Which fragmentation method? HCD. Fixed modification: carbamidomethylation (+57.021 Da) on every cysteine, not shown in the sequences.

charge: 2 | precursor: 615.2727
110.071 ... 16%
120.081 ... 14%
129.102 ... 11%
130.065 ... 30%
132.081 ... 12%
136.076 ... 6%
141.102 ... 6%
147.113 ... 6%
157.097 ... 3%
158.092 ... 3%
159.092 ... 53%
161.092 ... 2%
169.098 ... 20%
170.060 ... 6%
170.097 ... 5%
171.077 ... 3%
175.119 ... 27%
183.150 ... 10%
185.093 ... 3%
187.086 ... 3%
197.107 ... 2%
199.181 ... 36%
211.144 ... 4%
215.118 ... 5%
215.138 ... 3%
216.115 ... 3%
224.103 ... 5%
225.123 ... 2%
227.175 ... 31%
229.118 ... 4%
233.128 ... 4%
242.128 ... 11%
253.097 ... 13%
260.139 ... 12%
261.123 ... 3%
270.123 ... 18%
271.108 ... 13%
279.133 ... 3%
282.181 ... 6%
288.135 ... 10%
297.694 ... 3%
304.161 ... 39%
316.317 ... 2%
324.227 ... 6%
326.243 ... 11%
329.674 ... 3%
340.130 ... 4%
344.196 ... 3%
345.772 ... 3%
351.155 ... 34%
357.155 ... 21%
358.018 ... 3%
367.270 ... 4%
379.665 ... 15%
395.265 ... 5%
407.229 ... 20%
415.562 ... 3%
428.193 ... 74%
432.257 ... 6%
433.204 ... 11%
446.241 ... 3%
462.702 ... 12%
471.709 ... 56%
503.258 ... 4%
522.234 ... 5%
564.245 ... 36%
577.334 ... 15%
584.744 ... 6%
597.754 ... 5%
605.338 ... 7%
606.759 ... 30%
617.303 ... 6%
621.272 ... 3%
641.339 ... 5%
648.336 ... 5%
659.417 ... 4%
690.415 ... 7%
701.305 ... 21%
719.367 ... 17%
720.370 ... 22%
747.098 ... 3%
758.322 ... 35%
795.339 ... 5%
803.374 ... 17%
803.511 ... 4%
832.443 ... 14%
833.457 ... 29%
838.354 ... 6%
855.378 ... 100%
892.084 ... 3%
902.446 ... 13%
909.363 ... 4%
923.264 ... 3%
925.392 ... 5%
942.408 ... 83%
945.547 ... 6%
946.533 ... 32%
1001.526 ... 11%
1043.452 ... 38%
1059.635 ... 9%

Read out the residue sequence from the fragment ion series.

The uncharged mass of the precursor at m/z 615.2727 (2+) is 1228.531 Da.

From the C-terminus, the y series, with water plus one proton (19.018) as its origin:
y1 175.119: +156.101 = R
y2 304.161: +129.042 = E
y3 433.204: +129.043 = E
y4 564.245: +131.041 = M
y5 701.305: +137.060 = H
y6 758.322: +57.017 = G
y7 855.378: +97.056 = P
y8 942.408: +87.030 = S
y9 1043.452: +101.044 = T
Final y -> MH+: 186.09 = W

The peptide assignment is WTSPGHMEER, for which the calculated mass is 1228.530 Da.

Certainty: 99%
Explained peaks: 855.378: y7 | 942.408: y8 | 428.193: y7++ | 471.709: y8++ | 159.092: imm(W) | 304.161: y2 | 1043.452: y9 | 564.245: y4 | 758.322: y6 | 351.155: y5++ | 606.759: precursor-NH3++ | 175.119: y1 | 357.155: b3-H2O | 701.305: y5 | 270.123: b2-H2O | 110.071: imm(H) | 379.665: y6++ | 462.702: y8-H2O++ | 260.139: a2 | 433.204: y3 | 288.135: b2 | 838.354: y7-NH3 | 522.234: y9++ | 925.392: y8-NH3 | 185.093: internal SP | 157.097: internal SP-CO | 158.092: y1-NH3